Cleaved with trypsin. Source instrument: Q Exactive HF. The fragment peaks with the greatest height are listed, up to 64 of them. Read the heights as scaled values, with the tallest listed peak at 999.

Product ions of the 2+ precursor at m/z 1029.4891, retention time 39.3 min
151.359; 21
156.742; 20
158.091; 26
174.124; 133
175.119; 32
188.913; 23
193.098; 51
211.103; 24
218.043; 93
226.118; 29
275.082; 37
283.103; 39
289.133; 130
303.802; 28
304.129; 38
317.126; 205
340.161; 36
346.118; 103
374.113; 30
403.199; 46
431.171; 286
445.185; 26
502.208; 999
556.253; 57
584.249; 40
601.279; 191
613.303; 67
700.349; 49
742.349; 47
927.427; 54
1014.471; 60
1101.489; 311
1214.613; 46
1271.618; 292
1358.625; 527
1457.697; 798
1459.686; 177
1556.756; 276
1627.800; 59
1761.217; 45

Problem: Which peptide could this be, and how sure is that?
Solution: [Carbamidomethyl]-VC[Carbamidomethyl]NAVVSGLSSGQEYQFR
Estimated probability: 90%
Alternative assignments: none in contention

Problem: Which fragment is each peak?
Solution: 175.119 y1 +R | 613.303 y4 +YQF | 742.349 y5 +E | 927.427 y7 +GQ | 1014.471 y8 +S | 1101.489 y9 +S | 1271.618 y11 +GL | 1358.625 y12 +S | 1457.697 y13 +V | 1556.756 y14 +V | 1627.800 y15 +A | 317.126 b2 +[Carbamidomethyl]-VC[Carbamidomethyl] | 431.171 b3 +N | 502.208 b4 +A | 601.279 b5 +V | 700.349 b6 +V | 158.091 y1-NH3 | 584.249 b5-NH3 | 289.133 a2 | 275.082 int. C[Carbamidomethyl]N | 346.118 int. C[Carbamidomethyl]NA | 445.185 int. C[Carbamidomethyl]NAV

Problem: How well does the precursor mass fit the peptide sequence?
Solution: Calculated m/z 1029.4891 implies an error of 0.0 ppm.

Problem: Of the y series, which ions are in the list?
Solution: y1, y4, y5, y7, y8, y9, y11, y12, y13, y14 and y15.

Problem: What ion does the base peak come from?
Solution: m/z: 502.208 | Ion: b4 | Description: the first 4 residues (VCNA), charge 1+

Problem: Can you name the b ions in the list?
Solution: b2, b3, b4, b5 and b6.